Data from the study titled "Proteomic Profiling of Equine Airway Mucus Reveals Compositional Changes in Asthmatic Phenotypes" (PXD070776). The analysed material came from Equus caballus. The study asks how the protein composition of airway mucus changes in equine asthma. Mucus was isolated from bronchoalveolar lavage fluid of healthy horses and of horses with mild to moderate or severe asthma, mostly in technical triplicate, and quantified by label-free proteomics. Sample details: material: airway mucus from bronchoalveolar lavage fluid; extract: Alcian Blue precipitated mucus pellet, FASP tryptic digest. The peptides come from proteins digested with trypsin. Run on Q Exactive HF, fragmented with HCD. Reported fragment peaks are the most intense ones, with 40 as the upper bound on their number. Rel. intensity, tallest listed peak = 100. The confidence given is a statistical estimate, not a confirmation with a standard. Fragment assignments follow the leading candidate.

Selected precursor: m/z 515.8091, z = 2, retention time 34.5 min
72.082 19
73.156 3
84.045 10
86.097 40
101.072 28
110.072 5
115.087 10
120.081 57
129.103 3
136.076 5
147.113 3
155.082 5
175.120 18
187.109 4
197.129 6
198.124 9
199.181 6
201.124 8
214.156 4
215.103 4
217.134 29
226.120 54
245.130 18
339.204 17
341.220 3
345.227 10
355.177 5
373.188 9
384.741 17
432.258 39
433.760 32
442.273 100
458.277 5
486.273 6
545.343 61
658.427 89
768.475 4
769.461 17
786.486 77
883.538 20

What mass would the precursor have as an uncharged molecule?
In daltons, 1029.604, from (m/z − 1.00728) × 2.

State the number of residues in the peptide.
Residue count: 9.

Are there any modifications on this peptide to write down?
No modification to report.

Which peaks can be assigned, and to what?
84.045,imm. Q-NH3
86.097,imm. L/I
101.072,imm. Q
120.081,imm. F
175.120,y1
198.124,internal PQ-CO
201.124,internal LS
217.134,a2
226.120,internal PQ
245.130,b2
339.204,internal PQL
345.227,y3
355.177,b3-H2O
373.188,b3
384.741,y7-H2O(2+)
432.258,y4
433.760,y8-NH3(2+)
442.273,y8(2+)
458.277,a4
486.273,b4
545.343,y5
658.427,y6
768.475,y7-H2O
769.461,y7-NH3
786.486,y7
883.538,y8

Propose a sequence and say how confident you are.
FPQLLSGIR
Reliability: very high

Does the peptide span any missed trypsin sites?
None.

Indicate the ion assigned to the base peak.
m/z 442.273, ion y8(2+), the last 8 residues (PQLLSGIR), charge 2+.

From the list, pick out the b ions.
b2, b3 and b4.